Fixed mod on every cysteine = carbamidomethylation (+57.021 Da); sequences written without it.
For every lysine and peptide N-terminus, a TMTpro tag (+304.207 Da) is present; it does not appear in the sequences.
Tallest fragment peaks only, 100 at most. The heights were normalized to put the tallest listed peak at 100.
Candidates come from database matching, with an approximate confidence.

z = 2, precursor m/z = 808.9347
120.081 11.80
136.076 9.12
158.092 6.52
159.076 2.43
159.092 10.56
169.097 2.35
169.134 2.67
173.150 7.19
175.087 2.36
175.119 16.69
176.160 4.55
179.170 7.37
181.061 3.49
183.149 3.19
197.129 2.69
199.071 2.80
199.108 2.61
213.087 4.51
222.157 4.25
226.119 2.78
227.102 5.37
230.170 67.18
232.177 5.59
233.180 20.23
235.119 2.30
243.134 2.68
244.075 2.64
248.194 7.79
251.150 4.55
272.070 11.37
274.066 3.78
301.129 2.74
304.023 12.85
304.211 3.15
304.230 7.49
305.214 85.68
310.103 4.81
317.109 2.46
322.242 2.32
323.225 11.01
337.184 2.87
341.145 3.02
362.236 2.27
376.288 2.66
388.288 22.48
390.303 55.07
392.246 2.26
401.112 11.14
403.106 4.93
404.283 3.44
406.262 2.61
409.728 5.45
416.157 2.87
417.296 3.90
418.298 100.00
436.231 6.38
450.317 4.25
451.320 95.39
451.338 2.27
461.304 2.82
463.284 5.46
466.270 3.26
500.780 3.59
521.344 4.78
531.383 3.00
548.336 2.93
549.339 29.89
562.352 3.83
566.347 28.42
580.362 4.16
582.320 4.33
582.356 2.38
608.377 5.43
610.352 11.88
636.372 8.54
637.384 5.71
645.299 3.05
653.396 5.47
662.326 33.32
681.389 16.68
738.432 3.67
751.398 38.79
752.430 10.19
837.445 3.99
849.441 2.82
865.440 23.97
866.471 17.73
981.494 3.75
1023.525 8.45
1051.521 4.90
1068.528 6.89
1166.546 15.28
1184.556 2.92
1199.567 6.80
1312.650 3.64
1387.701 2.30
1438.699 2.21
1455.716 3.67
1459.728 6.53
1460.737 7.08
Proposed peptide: LMSDNWDK
Posterior probability: 0.99
Molecular formula: C59[13C]14H115N13[15N]4O21S
Calculated monoisotopic mass: 1615.8525 Da
Cleavages seen: 7 of 7
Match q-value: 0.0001
Observed mass: 1615.855 Da
Labelled peaks: 451.320 (y1) | 566.347 (y2) | 752.430 (y3) | 866.471 (y4) | 981.494 (y5) | 1068.528 (y6) | 1199.567 (y7) | 418.298 (b1) | 549.339 (b2) | 636.372 (b3) | 751.398 (b4) | 865.440 (b5) | 1051.521 (b6) | 1166.546 (b7) | 548.336 (y2-H2O) | 849.441 (y4-NH3) | 390.303 (a1) | 521.344 (a2) | 608.377 (a3) | 837.445 (a5) | 1023.525 (a6) | 301.129 (internal NW) | 317.109 (internal SDN) | 416.157 (internal DNW) | 159.092 (Imm-W) | 305.214 (cleaved tag)

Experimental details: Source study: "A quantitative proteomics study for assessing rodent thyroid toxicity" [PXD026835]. The sample is from Rattus norvegicus. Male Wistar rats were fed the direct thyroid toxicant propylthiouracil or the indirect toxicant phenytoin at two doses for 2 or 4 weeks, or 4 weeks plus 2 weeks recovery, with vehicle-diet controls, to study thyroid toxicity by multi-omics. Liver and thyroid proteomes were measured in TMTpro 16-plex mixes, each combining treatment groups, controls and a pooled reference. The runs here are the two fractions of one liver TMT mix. The sample: strain: Wistar (RjHan:WI), male; material: liver; fraction: 2. Peptides were generated by digestion with trypsin. Run on Q Exactive HF, fragmented with HCD.